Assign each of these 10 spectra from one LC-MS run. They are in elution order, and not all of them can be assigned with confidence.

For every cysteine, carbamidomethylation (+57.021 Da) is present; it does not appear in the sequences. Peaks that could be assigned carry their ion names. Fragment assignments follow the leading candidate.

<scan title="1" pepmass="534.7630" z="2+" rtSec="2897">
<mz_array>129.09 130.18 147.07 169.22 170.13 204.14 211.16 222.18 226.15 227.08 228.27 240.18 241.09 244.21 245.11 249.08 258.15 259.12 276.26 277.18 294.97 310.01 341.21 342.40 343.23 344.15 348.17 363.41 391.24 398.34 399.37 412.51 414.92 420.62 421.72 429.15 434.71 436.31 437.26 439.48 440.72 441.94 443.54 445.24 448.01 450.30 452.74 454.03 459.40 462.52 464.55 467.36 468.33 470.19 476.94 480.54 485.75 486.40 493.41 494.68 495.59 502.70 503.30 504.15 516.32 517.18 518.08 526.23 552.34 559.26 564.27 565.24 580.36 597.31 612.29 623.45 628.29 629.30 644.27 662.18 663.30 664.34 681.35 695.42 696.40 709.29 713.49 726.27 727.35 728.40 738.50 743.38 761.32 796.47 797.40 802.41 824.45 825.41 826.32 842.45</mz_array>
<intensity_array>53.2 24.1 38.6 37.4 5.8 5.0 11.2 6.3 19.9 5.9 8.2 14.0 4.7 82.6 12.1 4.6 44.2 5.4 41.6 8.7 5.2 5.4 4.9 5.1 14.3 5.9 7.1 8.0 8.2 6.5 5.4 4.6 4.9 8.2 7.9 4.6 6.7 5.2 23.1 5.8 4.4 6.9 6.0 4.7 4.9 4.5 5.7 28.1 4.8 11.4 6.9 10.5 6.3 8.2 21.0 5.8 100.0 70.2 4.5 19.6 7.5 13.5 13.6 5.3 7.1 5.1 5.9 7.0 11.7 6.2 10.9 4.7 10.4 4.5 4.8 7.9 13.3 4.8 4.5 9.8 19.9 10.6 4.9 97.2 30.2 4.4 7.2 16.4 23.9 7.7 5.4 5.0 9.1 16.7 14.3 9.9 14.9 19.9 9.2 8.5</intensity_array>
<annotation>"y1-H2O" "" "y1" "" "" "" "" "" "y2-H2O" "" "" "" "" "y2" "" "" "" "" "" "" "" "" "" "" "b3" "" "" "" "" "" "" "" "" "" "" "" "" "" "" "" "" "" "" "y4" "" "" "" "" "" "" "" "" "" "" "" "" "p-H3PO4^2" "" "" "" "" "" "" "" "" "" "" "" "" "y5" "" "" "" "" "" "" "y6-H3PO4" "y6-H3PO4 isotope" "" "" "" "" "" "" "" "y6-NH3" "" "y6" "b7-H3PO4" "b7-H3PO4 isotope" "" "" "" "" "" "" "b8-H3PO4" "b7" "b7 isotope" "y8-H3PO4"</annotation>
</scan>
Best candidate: KLTS(+79.97)NNSPK
Match confidence: 90%
Other candidates: KLTSNNS(+79.97)PK [5%]
Elemental formula: C41H74N13O18P | Precursor mass error: +9.5 ppm | Matched intensity: 31% | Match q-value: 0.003 | Protein match: Shugoshin (SGO1, Q08490) | Location: 476-484

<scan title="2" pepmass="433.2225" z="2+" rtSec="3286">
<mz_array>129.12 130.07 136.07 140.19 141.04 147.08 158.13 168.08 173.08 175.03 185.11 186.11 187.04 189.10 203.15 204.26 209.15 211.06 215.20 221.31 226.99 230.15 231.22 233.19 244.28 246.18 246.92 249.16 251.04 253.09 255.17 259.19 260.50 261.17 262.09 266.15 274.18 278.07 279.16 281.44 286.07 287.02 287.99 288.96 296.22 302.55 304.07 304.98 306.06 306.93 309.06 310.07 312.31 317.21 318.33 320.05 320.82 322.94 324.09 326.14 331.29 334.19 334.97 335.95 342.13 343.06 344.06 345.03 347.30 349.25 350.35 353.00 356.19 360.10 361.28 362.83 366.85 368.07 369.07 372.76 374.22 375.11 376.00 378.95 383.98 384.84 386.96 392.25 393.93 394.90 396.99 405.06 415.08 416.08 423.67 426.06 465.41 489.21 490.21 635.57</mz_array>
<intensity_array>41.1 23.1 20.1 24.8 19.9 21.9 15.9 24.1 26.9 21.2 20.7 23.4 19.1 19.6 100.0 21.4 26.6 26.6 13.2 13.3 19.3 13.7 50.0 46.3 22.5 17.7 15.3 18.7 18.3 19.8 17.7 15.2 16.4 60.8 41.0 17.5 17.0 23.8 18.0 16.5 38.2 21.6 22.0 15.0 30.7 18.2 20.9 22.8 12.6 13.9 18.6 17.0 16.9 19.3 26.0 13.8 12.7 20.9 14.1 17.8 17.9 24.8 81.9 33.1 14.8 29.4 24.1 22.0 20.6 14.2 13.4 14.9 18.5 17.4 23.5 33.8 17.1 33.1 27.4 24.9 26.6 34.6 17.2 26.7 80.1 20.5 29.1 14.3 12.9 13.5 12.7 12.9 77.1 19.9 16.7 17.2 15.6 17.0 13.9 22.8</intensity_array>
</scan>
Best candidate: no reliable match

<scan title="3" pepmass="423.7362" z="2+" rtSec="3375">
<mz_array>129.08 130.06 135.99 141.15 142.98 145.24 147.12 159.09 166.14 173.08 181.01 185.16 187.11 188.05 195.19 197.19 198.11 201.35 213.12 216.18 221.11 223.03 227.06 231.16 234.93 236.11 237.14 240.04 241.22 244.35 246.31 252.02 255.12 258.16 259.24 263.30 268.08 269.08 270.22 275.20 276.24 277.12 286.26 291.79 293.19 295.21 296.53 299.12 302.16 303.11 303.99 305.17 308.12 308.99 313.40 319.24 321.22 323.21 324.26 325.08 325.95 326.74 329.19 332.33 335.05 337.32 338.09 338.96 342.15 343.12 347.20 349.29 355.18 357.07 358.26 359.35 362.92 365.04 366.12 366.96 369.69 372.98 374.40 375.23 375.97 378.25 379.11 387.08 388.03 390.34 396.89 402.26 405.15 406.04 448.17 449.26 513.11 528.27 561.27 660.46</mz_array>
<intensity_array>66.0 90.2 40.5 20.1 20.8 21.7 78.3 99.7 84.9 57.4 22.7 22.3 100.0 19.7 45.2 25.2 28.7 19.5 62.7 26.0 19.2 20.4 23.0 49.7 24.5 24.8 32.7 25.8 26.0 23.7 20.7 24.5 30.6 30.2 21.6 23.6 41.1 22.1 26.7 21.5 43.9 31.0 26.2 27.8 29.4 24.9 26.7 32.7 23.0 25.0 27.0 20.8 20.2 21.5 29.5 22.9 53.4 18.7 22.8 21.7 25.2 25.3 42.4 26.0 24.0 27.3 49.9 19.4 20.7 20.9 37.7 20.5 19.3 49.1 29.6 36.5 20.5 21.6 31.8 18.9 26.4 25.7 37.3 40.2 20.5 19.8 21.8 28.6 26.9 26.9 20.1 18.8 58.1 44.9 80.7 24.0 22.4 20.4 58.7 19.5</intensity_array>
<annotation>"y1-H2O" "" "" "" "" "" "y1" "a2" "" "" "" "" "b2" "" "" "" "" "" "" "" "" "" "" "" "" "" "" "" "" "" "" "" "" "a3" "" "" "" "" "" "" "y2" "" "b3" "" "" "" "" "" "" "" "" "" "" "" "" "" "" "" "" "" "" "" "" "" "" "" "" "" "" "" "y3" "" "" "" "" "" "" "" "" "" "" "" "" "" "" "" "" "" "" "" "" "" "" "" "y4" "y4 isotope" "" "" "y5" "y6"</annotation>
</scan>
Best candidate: DAVLTAEK
Match confidence: 95%
Other candidates: none found
Elemental formula: C36H63N9O14 | Precursor mass error: +9.9 ppm | Matched intensity: 21% | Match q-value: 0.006 | Protein match: Inactive diphosphatase DCS2 (DCS2, Q12123) | Location: 38-45

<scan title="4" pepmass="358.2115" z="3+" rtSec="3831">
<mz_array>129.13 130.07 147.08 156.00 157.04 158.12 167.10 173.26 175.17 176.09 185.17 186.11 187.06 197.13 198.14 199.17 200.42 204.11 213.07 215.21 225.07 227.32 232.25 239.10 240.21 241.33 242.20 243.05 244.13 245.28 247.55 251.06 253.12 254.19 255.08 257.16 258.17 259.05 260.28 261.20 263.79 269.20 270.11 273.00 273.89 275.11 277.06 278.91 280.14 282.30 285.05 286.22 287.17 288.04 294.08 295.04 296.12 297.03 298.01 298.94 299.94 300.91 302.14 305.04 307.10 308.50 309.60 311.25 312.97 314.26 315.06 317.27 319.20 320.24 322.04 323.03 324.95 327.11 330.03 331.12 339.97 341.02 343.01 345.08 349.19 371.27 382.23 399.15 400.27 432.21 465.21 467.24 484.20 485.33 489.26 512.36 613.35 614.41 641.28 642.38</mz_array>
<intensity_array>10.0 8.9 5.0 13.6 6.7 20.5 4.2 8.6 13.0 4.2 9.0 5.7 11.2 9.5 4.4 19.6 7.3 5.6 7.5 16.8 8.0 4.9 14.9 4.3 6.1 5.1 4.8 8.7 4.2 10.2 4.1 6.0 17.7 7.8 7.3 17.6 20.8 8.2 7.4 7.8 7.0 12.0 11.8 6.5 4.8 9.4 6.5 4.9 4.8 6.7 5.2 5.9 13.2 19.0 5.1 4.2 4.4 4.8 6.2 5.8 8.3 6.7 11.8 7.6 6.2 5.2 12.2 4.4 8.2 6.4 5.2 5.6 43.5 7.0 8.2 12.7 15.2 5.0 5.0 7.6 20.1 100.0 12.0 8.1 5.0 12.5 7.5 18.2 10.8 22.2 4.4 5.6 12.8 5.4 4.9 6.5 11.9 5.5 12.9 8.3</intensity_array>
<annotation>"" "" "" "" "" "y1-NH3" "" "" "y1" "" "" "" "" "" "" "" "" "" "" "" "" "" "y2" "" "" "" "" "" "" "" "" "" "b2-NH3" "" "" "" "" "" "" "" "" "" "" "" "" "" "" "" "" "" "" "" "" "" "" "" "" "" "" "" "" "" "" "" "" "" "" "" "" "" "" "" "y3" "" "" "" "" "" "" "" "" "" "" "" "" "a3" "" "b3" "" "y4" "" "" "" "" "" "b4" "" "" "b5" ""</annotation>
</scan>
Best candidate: LRELELSGR
Match confidence: 90%
Other candidates: none found
Elemental formula: C45H81N15O15 | Precursor mass error: +8.4 ppm | Matched intensity: 18% | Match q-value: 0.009 | Protein match: Adenylosuccinate synthetase (ADE12, P80210) | Location: 116-124

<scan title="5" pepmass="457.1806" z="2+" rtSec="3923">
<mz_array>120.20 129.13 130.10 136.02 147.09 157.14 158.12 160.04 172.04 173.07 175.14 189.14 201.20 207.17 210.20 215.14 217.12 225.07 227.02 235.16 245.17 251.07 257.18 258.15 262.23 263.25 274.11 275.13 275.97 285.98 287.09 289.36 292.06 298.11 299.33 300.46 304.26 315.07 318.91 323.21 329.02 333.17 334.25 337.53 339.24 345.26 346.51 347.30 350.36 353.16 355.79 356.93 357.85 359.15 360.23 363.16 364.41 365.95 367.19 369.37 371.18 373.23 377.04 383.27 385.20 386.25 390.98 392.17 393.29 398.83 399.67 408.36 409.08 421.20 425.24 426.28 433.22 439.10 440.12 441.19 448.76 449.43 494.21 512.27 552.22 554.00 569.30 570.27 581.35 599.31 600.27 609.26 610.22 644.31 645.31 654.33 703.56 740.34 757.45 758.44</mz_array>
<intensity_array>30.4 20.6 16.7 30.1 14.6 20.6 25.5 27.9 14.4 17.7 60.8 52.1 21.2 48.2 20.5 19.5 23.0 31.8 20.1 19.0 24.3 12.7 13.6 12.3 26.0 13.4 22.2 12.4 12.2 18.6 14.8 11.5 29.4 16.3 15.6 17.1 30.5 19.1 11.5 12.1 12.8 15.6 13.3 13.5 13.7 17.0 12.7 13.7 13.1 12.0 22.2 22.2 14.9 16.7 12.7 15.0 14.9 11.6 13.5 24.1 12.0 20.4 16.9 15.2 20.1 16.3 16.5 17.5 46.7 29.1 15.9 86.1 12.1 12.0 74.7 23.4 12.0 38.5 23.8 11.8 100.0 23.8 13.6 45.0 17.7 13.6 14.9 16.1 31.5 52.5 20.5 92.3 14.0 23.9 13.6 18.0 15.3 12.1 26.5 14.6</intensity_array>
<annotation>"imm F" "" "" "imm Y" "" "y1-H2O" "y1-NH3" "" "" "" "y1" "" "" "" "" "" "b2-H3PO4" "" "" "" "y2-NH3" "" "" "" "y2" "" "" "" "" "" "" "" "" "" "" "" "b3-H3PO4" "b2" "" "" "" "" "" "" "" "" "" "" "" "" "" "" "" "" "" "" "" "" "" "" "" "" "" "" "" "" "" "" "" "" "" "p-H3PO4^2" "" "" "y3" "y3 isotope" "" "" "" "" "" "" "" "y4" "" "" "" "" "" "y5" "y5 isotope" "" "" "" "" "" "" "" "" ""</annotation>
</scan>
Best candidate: S(+79.97)FSSYSR
Match confidence: 85%
Other candidates: none found
Elemental formula: C36H53N10O16P | Precursor mass error: +9.6 ppm | Matched intensity: 26% | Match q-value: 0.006 | Protein match: Calcium-channel protein CCH1 (CCH1, P50077) | Location: 146-152

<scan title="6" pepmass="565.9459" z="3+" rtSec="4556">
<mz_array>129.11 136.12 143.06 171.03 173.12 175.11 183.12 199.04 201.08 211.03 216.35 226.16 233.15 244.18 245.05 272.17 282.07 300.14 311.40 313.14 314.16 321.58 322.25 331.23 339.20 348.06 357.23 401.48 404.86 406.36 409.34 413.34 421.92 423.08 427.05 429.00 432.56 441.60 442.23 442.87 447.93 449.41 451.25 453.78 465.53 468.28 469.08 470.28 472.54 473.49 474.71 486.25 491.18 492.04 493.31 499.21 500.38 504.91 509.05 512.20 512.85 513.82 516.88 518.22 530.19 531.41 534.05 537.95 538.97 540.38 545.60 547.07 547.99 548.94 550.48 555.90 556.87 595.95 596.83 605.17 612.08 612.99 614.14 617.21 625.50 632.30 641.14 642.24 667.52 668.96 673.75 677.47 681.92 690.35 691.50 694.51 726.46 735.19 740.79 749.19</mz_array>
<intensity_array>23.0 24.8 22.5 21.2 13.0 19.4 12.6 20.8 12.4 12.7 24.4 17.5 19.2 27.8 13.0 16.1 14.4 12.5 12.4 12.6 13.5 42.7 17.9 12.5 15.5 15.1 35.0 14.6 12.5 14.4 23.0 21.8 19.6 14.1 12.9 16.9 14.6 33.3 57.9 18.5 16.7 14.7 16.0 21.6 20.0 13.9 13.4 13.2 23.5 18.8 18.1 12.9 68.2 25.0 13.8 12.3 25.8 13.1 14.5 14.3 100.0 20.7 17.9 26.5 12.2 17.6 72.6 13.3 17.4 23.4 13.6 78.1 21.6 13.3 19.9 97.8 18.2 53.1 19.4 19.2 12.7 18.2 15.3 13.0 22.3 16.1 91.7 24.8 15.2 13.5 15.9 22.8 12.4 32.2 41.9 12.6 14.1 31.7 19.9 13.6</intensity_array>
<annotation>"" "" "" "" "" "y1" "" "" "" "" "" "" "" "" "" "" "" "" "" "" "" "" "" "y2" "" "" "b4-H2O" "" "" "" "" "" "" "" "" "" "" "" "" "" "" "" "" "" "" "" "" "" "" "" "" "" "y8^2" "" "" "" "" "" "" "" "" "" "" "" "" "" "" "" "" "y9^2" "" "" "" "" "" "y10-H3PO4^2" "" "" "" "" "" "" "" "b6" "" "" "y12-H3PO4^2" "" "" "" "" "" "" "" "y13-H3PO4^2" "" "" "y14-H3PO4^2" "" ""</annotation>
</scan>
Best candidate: ESTGIEVGNS(+79.97)PITRR
Match confidence: 98%
Other candidates: none found
Elemental formula: C66H115N22O28P | Precursor mass error: +10.0 ppm | Matched intensity: 19% | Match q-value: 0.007 | Protein match: Uncharacterized protein YFR016C (YFR016C, P43597) | Location: 171-185

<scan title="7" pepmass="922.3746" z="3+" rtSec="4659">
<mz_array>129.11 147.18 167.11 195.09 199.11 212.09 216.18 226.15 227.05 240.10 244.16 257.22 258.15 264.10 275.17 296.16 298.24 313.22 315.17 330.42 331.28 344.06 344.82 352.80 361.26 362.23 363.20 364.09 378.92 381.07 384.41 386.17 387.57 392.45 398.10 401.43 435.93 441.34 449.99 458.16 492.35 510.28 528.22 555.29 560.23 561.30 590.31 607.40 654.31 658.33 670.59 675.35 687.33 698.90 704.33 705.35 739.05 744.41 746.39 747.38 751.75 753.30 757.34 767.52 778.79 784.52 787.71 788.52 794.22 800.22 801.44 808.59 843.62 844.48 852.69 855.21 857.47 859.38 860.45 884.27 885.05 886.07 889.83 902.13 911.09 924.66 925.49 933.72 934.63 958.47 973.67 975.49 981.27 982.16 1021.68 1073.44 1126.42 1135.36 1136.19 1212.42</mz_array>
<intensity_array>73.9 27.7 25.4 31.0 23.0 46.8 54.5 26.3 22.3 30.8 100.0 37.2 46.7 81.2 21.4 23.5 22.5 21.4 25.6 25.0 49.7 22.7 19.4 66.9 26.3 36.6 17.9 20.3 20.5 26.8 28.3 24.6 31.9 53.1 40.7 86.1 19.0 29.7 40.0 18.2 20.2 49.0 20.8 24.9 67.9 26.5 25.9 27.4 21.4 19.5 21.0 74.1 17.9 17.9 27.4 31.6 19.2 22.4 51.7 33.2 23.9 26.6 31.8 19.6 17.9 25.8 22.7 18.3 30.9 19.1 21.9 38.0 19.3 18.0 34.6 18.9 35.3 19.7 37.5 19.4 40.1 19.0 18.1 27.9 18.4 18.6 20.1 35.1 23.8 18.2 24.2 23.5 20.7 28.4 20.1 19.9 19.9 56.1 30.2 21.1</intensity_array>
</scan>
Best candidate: unidentified

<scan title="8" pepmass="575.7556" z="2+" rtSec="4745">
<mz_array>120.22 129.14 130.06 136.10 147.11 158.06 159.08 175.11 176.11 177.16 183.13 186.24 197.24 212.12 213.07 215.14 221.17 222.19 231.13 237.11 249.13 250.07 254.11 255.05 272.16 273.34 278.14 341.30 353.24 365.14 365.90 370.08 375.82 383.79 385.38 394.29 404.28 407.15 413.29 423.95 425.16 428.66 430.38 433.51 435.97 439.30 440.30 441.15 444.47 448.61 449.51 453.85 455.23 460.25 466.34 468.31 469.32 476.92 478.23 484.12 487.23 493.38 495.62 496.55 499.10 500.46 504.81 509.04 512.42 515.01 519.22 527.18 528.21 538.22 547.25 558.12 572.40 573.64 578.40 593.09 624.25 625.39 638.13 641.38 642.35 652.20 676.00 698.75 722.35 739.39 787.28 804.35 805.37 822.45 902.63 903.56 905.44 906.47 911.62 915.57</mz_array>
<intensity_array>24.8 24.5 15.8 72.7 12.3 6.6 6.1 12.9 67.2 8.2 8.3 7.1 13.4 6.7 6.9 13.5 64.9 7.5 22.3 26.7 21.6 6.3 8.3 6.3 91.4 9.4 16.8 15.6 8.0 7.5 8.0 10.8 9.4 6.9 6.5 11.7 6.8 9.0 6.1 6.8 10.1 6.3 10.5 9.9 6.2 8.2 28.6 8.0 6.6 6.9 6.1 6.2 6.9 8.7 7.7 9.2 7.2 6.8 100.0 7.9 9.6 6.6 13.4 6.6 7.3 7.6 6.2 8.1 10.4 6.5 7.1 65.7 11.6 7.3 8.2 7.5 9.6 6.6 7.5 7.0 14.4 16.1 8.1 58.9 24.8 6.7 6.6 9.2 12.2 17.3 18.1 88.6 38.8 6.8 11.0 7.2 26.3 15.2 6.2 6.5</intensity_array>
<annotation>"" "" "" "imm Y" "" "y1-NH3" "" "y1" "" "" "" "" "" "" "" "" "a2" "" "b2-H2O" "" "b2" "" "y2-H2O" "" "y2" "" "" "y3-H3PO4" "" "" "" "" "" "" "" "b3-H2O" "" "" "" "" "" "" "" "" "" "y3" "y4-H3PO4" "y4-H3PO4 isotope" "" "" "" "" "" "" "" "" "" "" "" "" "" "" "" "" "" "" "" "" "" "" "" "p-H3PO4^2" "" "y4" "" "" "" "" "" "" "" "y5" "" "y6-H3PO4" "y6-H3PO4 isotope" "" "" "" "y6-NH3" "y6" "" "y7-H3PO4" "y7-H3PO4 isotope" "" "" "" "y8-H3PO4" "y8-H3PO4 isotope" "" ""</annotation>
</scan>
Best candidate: FTYNSVS(+79.97)PR
Match confidence: 99%
Other candidates: none found
Elemental formula: C48H72N13O18P | Precursor mass error: +9.6 ppm | Matched intensity: 47% | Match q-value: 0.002 | Protein match: Restriction of telomere capping protein 1 (RTC1, Q08281) | Location: 1083-1091

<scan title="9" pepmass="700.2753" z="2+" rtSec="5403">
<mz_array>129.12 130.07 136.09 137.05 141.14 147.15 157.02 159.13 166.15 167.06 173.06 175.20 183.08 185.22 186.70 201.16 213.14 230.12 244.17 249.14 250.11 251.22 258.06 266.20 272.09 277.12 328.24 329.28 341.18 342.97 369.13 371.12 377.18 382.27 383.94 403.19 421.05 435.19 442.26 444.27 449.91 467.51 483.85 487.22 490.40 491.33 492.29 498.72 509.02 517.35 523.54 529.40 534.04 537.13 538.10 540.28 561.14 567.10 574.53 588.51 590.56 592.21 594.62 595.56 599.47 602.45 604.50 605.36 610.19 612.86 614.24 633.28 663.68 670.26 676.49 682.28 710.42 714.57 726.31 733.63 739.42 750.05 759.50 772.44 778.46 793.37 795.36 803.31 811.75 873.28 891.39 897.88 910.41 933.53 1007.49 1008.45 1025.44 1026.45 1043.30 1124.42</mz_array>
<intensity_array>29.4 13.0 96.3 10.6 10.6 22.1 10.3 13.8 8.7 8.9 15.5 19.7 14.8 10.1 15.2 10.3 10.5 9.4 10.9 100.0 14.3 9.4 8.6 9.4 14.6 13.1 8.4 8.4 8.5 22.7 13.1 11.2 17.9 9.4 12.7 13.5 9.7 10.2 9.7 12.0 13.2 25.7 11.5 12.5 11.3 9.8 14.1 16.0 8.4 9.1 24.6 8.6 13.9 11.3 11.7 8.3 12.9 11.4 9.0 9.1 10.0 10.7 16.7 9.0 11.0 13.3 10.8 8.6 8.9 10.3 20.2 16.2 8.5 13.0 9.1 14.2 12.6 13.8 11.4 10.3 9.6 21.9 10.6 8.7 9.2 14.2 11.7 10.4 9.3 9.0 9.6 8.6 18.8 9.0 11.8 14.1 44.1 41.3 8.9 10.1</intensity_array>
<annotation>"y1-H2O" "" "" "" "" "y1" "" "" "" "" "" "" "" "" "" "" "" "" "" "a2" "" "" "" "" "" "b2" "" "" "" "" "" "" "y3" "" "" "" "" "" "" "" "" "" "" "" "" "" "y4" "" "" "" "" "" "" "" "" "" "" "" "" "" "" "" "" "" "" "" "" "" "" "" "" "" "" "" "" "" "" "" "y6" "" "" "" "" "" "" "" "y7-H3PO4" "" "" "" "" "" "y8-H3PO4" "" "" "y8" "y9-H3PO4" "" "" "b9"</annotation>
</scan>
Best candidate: YIDDS(+79.97)SFDTEK
Match confidence: 75%
Other candidates: YIDDSS(+79.97)FDTEK [20%]
Protein match: E3 ubiquitin-protein ligase SNT2 (SNT2, P53127) | Location: 637-647

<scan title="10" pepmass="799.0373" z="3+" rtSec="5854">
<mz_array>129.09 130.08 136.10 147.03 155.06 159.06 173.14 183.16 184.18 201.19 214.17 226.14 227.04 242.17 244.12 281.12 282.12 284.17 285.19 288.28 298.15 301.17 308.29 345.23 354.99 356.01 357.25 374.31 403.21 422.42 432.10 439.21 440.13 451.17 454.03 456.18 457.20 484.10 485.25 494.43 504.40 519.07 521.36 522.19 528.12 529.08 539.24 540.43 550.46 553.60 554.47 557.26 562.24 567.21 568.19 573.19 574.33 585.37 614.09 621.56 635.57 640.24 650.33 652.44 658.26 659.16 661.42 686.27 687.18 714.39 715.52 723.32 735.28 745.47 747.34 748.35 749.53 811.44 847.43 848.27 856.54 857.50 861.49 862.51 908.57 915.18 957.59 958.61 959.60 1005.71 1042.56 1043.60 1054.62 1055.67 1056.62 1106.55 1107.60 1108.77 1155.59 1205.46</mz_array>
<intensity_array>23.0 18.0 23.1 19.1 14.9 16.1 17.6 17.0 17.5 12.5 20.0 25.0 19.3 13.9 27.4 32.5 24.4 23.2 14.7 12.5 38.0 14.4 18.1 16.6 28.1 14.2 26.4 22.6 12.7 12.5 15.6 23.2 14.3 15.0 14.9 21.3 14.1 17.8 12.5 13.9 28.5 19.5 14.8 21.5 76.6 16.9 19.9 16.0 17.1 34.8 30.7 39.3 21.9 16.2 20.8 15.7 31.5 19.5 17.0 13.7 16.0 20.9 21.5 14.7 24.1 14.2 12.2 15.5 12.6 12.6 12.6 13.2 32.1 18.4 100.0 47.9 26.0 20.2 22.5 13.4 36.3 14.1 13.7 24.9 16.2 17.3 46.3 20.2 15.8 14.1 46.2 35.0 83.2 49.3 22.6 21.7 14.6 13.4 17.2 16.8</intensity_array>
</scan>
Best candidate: not identified

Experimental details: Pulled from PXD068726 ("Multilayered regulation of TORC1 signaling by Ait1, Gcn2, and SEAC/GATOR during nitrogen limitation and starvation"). The sample was prepared from Saccharomyces cerevisiae. Proteins were subjected to digestion with trypsin. What were the spectra measured on? Orbitrap Fusion Lumos. Low-resolution MS/MS; allow 0.5 m/z on fragment masses.